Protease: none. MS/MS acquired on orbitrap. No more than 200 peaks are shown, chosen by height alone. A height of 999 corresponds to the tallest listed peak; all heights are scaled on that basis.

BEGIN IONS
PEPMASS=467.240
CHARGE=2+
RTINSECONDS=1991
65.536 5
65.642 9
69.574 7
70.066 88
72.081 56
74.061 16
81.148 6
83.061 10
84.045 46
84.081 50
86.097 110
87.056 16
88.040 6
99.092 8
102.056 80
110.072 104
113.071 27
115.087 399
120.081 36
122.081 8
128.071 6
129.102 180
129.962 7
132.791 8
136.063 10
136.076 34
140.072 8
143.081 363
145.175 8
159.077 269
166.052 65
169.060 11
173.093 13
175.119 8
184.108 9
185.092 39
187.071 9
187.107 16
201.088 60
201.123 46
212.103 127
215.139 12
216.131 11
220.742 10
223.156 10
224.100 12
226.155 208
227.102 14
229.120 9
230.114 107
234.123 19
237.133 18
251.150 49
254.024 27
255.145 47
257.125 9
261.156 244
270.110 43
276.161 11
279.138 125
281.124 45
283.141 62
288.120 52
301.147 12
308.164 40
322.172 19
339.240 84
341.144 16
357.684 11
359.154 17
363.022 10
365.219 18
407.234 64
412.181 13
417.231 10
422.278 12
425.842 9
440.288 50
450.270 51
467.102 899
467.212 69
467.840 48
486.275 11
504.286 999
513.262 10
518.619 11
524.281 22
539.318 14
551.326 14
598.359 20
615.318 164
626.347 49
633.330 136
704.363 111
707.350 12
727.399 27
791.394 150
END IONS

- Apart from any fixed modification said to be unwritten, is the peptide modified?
  Yes. Reportable: oxidation on M9.

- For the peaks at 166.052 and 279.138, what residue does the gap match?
  The spacing of 113.086 matches leucine or isoleucine (L/I), whose residue mass is 113.084.

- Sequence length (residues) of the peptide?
  Its length is 9 residues.

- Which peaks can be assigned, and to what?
  m/z 166.05: y(1) +M[Oxidation]
m/z 279.14: y(2) +I
m/z 407.23: y(3) +K
m/z 504.29: y(4) +P
m/z 633.33: y(5) +E
m/z 704.36: y(6) +A
m/z 791.39: y(7) +S
m/z 143.08: b(2) +AA
m/z 230.11: b(3) +S
m/z 301.15: b(4) +A
m/z 215.14: y(2)-CH4SO
m/z 440.29: y(4)-CH4SO
m/z 486.28: y(4)-H2O
m/z 615.32: y(5)-H2O
m/z 308.16: y(5)-H2O^2+
m/z 727.40: y(7)-CH4SO
m/z 212.10: b(3)-H2O
m/z 283.14: b(4)-H2O
m/z 412.18: b(5)-H2O
m/z 115.09: a(2)
m/z 159.08: int AS
m/z 173.09: int AE-CO
m/z 201.09: int AE
m/z 226.16: int PK
m/z 227.10: int EP
m/z 270.11: int SAE-H2O
m/z 288.12: int SAE
m/z 339.24: int PKI
m/z 359.15: int ASAE
m/z 70.07: imm(P)
m/z 84.05: imm(E-H2O)
m/z 84.08: imm(K-NH3)
m/z 86.10: imm(L/I)
m/z 102.06: imm(E)

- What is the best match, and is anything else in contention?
  AASAEPKIM[Oxidation]
ID confidence: almost certain

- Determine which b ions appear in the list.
  b2, b3 and b4.

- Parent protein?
  Ubiquilin-1 (UBQLN1, Q9UMX0), residues 29 to 37.

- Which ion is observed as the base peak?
  That's y(4) at m/z 504.286, in other words the last 4 residues (PKIM), charge 1+.